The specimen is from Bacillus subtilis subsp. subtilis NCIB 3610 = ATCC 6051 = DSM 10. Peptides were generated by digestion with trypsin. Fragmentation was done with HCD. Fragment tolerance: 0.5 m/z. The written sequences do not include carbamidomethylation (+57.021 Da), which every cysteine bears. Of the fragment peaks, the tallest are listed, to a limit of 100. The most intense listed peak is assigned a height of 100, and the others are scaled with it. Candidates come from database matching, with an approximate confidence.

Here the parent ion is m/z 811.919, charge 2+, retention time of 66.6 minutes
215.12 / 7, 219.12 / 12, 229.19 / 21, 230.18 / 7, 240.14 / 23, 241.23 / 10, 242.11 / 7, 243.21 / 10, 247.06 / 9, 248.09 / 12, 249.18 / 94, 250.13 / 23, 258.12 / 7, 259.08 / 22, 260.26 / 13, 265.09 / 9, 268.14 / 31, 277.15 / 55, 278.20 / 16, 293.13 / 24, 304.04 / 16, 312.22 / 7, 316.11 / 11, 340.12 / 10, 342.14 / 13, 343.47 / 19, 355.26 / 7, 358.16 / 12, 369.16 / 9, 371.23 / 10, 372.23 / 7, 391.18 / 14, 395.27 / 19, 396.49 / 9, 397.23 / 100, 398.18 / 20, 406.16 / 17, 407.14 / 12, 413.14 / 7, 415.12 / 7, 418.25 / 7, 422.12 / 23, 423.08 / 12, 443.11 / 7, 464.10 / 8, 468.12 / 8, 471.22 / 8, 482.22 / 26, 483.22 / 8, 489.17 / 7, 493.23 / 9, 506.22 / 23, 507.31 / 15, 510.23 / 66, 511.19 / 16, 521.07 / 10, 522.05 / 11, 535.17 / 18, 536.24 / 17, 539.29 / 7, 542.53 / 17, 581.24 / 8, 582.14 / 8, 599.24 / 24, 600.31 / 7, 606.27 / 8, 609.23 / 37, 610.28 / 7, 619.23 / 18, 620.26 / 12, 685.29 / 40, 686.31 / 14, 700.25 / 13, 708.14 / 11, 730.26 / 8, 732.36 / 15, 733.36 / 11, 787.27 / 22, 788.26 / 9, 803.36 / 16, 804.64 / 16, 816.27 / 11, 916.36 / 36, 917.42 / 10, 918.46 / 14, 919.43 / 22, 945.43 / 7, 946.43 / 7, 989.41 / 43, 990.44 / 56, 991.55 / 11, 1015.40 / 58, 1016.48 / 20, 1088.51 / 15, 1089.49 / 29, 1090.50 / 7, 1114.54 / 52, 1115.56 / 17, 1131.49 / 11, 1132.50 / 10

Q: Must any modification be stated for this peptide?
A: No, nothing to report.

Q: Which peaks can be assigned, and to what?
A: 391.18: y3 +MIK, 506.22: y4 +D, 619.23: y5 +L, 732.36: y6 +L, 918.46: y8 +DA, 989.41: y9 +A, 1088.51: y10 +V, 609.23: y11++ +E, 277.15: b2 +IY, 406.16: b3 +E, 535.17: b4 +E, 489.17: y4-NH3, 259.08: b2-H2O, 249.18: a2, 606.27: a5

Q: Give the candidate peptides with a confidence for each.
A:
- IYEEVADALLDMIK (0.99)